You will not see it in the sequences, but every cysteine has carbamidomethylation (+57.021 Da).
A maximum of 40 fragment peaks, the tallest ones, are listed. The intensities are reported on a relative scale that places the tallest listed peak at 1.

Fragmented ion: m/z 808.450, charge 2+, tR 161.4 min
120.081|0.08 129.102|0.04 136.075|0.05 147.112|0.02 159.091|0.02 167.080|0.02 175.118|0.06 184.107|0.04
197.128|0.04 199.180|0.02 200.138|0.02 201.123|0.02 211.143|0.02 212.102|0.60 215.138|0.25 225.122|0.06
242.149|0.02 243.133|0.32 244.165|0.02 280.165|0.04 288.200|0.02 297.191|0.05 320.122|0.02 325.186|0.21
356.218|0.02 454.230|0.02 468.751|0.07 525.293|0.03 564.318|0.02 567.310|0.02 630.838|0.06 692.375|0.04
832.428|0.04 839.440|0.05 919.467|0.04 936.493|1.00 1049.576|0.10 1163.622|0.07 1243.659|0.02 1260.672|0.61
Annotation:
120.081	imm F
175.118	y1
184.107	internal PN-CO
211.143	internal IP
212.102	internal PN
215.138	a2
225.122	b2-H2O
243.133	b2
288.200	y2
325.186	internal IPN
356.218	b3
468.751	y7²⁺
525.293	y8²⁺
564.318	y4
567.310	b5
630.838	y10²⁺
692.375	y5
839.440	y6
919.467	y7-NH3
936.493	y7
1049.576	y8
1163.622	y9
1243.659	y10-NH3
1260.672	y10
Ranked matches:
1. ELIPNIPFQM[Dioxidation]LLR (90%)
Theoretical neutral mass: 1614.8803 Da; Explained intensity: 89%; Residues the ladder does not order: E1-L2, M10-L11

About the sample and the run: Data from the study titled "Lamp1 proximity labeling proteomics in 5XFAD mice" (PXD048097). Organism of origin: Mus musculus. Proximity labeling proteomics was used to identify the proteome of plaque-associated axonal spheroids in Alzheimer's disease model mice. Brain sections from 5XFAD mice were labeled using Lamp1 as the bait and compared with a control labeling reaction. The sample: treatment: proximity labeling with Lamp1 bait. The digestion used trypsin. The spectra come from Q Exactive, and fragmentation was by HCD.